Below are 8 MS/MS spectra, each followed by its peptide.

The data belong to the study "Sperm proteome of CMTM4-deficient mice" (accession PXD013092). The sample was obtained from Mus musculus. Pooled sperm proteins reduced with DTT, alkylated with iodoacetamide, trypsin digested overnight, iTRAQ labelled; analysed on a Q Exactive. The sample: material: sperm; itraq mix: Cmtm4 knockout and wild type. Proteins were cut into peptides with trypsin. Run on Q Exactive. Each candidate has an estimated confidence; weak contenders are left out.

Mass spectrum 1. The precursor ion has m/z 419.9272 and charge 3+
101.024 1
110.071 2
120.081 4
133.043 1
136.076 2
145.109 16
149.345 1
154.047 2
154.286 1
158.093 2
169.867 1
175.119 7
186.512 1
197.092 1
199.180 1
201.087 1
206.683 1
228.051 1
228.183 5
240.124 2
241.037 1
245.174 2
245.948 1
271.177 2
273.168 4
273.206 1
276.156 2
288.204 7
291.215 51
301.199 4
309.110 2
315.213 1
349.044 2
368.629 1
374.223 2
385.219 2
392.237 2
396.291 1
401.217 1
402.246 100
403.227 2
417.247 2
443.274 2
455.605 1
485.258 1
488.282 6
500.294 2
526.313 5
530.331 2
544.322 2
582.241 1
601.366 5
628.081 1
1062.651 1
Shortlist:
1) [iTRAQ4plex]-QIGTLLAELR (confidence 0.99)
Formula: C53[13C]3H100N15[15N]O16
Calculated mass: 1256.7574 Da
Neutral mass: 1256.760 Da
Identified fragments: whole tag (145.109); y1-17 (158.093); y1 (175.119); a1 (245.174); y2-17 (271.177); b1 (273.168); y2 (288.204); y3 (417.247); b3 (443.274); y4 (488.282); b4-18 (526.313); b4 (544.322); y5 (601.366)

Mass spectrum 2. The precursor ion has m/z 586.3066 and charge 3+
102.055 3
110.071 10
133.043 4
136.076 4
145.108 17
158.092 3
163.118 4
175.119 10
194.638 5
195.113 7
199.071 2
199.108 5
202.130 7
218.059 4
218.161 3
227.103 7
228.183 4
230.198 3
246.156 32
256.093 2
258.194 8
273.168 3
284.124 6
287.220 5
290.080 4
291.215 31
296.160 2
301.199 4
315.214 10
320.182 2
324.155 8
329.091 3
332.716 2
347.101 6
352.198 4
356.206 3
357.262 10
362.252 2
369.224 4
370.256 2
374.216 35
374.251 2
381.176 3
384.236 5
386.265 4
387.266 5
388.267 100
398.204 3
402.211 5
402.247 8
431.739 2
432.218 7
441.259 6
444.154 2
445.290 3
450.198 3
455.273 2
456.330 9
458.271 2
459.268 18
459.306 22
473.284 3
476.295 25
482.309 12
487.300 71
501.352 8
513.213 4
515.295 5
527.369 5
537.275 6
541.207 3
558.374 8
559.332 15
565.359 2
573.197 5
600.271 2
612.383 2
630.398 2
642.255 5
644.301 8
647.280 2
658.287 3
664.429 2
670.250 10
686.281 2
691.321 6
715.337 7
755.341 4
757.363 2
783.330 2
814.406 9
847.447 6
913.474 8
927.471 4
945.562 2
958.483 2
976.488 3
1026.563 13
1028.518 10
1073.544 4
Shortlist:
1) [iTRAQ4plex]-GLSGQPPEGC[Carbamidomethyl]EIPK[iTRAQ4plex] (confidence 0.99)
Formula: C70[13C]6H125N19[15N]2O24S
Calculated mass: 1755.9069 Da
Neutral mass: 1755.898 Da
Identified fragments: imm(E) (102.055); imm(C(cam)) (133.043); whole tag (145.108); y2^2 (194.638); b1 (202.130); int. PEG (284.124); a2 (287.220); y1 (291.215); b2 (315.214); int. PPE (324.155); int. EGC[Carbamidomethyl]-18 (329.091); int. EGC[Carbamidomethyl] (347.101); y2-18 (370.256); a3 (374.251); int. PPEG (381.176); b3-18 (384.236); y2 (388.267); b3 (402.247); b4-18 (441.259); int. PEGC[Carbamidomethyl] (444.154); b4 (459.268); y3 (501.352); y8^2 (537.275); int. PPEGC[Carbamidomethyl] (541.207); int. PEGC[Carbamidomethyl]E (573.197); y4-18 (612.383); y4 (630.398); int. PPEGC[Carbamidomethyl]E (670.250); int. PEGC[Carbamidomethyl]EI (686.281); y6 (847.447); y7-18 (958.483); y7 (976.488); y8 (1073.544)

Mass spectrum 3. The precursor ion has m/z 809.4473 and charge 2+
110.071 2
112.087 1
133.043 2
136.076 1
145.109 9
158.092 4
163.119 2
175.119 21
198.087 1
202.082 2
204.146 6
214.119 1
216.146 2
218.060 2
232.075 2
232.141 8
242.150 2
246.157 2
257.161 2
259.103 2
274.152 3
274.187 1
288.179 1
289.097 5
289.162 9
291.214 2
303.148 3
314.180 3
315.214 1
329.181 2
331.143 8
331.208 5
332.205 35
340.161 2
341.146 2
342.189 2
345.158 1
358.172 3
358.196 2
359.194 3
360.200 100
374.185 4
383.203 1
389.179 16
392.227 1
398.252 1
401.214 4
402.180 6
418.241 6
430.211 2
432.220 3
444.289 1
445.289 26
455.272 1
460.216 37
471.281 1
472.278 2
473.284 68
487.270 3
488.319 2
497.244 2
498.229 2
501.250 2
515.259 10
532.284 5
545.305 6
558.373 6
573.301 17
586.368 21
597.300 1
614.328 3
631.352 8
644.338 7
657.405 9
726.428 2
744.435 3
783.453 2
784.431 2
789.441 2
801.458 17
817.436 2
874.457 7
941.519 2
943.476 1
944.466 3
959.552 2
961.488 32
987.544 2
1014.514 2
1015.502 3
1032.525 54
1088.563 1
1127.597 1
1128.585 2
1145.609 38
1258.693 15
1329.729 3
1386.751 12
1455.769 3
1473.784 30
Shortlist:
1) [iTRAQ4plex]-SGALLAC[Carbamidomethyl]GIVNSGVR (confidence 0.99)
Formula: C65[13C]3H120N21[15N]O21S
Calculated mass: 1616.8790 Da
Neutral mass: 1616.880 Da
Identified fragments: imm(R-17) (112.087); imm(C(cam)) (133.043); whole tag (145.109); y1-17 (158.092); y1 (175.119); int. NS (202.082); a1 (204.146); int. VN (214.119); int. C[Carbamidomethyl]G (218.060); int. AC[Carbamidomethyl] (232.075); b1 (232.141); int. GAL (242.150); y2-17 (257.161); int. NSG (259.103); y2 (274.187); int. AC[Carbamidomethyl]G (289.097); b2 (289.162); y3-17 (314.180); int. C[Carbamidomethyl]GI (331.143); y3 (331.208); a3 (332.205); b3-18 (342.189); int. LAC[Carbamidomethyl] (345.158); int. VNSG (358.172); b3 (360.200); y8-18^2 (392.227); y4-17 (401.214); int. LAC[Carbamidomethyl]G (402.180); y4 (418.241); int. C[Carbamidomethyl]GIV (430.211); a4 (445.289); b4-18 (455.272); b4 (473.284); y5-17 (515.259); y5 (532.284); a5 (558.373); b5 (586.368); y6-17 (614.328); y6 (631.352); b6 (657.405); y7-18 (726.428); y7 (744.435); y8-18 (783.453); y8-17 (784.431); a7 (789.441); y8 (801.458); b7 (817.436); b8 (874.457); y9-18 (943.476); y9-17 (944.466); a9 (959.552); y9 (961.488); b9 (987.544); y10-18 (1014.514); y10-17 (1015.502); y10 (1032.525); y11-18 (1127.597); y11-17 (1128.585); y11 (1145.609); y12 (1258.693); y13 (1329.729); y14 (1386.751)

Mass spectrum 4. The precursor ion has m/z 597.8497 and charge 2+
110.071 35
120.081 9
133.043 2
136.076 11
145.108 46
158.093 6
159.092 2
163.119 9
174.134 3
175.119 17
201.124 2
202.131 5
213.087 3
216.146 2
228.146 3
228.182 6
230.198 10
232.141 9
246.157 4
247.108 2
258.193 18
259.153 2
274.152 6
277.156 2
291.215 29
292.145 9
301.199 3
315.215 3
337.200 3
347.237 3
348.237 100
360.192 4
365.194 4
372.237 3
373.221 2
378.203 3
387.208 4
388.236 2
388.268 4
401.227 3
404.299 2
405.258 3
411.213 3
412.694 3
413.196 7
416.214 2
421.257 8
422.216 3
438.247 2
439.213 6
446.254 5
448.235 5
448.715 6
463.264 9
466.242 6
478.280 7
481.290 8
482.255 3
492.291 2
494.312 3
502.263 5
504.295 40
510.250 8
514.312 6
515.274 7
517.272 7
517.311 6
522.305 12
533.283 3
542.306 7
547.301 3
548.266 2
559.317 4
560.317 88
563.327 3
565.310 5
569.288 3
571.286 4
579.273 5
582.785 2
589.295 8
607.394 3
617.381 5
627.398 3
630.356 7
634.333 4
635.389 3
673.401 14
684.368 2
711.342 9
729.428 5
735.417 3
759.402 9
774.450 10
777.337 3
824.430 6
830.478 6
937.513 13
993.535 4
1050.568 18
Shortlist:
1) [iTRAQ4plex]-IYTLPDGK[iTRAQ4plex] (confidence 0.99)
Formula: C50[13C]6H91N11[15N]2O15
Calculated mass: 1193.6900 Da
Neutral mass: 1193.685 Da
Identified fragments: imm(Y) (136.076); whole tag (145.108); int. PD (213.087); a1 (230.198); b1 (258.193); y1 (291.215); y5^2 (337.200); y2 (348.237); int. YTL-18 (360.192); int. YTL (378.203); b2 (421.257); y3 (463.264); a3 (494.312); b3-18 (504.295); b3 (522.305); y4-18 (542.306); y4 (560.317); a4 (607.394); b4-18 (617.381); b4 (635.389); y5 (673.401); y6 (774.450); y7 (937.513)

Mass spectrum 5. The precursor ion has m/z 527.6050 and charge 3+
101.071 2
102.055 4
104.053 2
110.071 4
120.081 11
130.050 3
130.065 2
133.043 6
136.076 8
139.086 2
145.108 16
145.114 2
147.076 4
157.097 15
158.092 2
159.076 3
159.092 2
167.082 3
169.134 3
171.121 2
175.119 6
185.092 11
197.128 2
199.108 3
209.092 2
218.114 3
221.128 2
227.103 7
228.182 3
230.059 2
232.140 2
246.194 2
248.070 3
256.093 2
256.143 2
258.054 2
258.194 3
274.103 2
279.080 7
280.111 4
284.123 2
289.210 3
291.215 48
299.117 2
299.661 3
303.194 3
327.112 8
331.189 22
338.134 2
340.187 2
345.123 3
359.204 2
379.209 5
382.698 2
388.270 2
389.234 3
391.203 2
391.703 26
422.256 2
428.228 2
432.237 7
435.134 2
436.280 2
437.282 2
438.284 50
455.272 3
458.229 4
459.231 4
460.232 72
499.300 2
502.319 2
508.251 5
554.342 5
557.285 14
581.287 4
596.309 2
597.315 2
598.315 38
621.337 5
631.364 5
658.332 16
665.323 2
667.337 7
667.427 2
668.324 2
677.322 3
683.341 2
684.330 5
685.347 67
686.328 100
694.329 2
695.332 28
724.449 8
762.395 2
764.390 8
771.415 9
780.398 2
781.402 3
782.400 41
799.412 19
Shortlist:
1) [iTRAQ4plex]-WEPELPSC[Carbamidomethyl]FK[iTRAQ4plex] (confidence 0.99)
Formula: C68[13C]6H109N15[15N]2O19S
Calculated mass: 1579.7948 Da
Neutral mass: 1579.793 Da
Identified fragments: imm(E) (102.055); imm(F) (120.081); imm(C(cam)) (133.043); whole tag (145.108); int. PS-28 (157.097); imm(W) (159.092); int. PS-18 (167.082); int. PS (185.092); int. EP-28 (199.108); int. EP-18 (209.092); int. EP (227.103); int. SC[Carbamidomethyl]-18 (230.059); int. SC[Carbamidomethyl] (248.070); y1 (291.215); y3^2 (299.661); a1 (303.194); int. PSC[Carbamidomethyl]-18 (327.112); b1 (331.189); int. PEL (340.187); int. PSC[Carbamidomethyl] (345.123); y5-18^2 (382.698); y5^2 (391.703); a2 (432.237); y2 (438.284); b2 (460.232); b3 (557.285); y3-17 (581.287); y3 (598.315); a4 (658.332); y4-18 (667.337); y4 (685.347); b4 (686.328); y5-18 (764.390); a5 (771.415); b5-18 (781.402); y5 (782.400); b5 (799.412)

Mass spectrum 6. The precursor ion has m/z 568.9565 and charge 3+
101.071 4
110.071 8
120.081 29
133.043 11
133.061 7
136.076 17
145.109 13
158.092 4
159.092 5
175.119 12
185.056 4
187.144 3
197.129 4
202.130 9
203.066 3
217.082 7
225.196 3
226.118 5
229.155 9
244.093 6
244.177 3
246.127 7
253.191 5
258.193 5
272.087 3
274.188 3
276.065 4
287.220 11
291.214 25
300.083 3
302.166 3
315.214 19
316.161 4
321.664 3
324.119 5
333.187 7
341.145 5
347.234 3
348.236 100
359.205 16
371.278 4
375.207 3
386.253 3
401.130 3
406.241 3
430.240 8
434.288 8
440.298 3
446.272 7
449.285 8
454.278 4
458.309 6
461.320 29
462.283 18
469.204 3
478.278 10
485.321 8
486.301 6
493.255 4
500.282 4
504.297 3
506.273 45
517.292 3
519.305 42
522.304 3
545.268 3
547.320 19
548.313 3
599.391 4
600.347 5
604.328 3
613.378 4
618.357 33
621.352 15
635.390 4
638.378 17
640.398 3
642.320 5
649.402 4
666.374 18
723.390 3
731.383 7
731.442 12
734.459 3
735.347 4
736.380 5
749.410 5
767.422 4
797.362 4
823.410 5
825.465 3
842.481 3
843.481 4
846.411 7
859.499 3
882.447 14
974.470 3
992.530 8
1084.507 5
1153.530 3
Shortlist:
1) [iTRAQ4plex]-GIFGFTDSDC[Carbamidomethyl]IGK[iTRAQ4plex] (confidence 0.99)
Formula: C70[13C]6H117N17[15N]2O23S
Calculated mass: 1703.8432 Da
Neutral mass: 1703.848 Da
Identified fragments: imm(F) (120.081); imm(C(cam)) (133.043); whole tag (145.109); int. DS-18 (185.056); b1 (202.130); int. DS (203.066); int. TD (217.082); y1-17 (274.188); int. DC[Carbamidomethyl] (276.065); a2 (287.220); y1 (291.214); b2 (315.214); y2 (348.236); a3 (434.288); y3 (461.320); b3 (462.283); b4 (519.305); y4-17 (604.328); y4 (621.352); a5 (638.378); b5 (666.374); y5 (736.380); b6-18 (749.410); b6 (767.422); y6 (823.410); b7 (882.447); b9 (1084.507)

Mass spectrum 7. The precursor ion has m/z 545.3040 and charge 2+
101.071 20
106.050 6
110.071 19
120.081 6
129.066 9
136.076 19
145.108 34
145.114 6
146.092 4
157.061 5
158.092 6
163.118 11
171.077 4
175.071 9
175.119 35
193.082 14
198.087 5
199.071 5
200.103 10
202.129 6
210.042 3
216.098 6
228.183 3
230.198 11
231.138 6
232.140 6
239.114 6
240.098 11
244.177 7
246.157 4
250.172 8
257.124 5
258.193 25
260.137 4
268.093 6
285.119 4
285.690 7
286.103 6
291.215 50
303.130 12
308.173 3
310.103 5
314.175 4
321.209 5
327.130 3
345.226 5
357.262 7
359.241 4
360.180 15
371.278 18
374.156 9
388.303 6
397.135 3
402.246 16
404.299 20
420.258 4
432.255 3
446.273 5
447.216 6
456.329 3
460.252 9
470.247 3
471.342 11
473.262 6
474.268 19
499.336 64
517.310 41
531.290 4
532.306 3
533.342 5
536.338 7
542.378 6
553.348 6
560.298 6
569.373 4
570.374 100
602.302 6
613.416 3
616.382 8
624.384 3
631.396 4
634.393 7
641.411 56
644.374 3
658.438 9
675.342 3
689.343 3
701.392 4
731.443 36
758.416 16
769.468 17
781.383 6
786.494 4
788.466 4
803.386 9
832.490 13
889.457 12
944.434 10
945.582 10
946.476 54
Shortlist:
1) [iTRAQ4plex]-LLQAAQQSS (confidence 0.99)
Formula: C43[13C]3H80N13[15N]O16
Calculated mass: 1088.5948 Da
Neutral mass: 1088.593 Da
Identified fragments: imm(Q) (101.071); y1 (106.050); whole tag (145.108); y2-18 (175.071); y2 (193.082); a1 (230.198); b1 (258.193); y3-18 (303.130); b2 (371.278); a3 (471.342); b3 (499.336); a4 (542.378); b4-17 (553.348); b4 (570.374); a5 (613.416); b5-17 (624.384); b5 (641.411); b6 (769.468)

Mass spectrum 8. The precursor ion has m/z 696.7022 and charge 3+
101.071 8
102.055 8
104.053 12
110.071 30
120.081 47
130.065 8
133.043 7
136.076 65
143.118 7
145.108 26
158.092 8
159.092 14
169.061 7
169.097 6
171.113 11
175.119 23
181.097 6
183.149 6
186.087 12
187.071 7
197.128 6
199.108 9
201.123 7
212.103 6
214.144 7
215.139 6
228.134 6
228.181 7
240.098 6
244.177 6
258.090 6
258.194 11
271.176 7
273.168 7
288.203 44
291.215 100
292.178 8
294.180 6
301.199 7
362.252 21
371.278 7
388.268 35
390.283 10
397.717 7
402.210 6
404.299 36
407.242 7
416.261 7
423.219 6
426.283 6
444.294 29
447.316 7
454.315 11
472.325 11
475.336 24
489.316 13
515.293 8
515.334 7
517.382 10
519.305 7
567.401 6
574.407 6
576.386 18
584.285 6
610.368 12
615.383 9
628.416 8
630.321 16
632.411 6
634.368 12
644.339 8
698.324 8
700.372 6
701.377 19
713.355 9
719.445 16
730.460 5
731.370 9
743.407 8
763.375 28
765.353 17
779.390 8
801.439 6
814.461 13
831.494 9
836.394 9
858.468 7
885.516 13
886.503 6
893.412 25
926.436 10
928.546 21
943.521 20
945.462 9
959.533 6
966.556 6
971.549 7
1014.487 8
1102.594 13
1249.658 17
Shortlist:
1) [iTRAQ4plex]-QLEESVDSLGEELVQLR (confidence 0.90)
Formula: C86[13C]3H150N23[15N]O33
Calculated mass: 2087.0868 Da
Neutral mass: 2087.085 Da
Identified fragments: imm(Q) (101.071); imm(E) (102.055); whole tag (145.108); y1-17 (158.092); y1 (175.119); y2-17 (271.176); b1 (273.168); y2 (288.203); y3 (416.261); b3 (515.293); y4 (515.334); y5 (628.416); b4 (644.339); b5-18 (713.355); b5 (731.370); y7 (886.503); y8 (943.521); b7 (945.462); b8-18 (1014.487)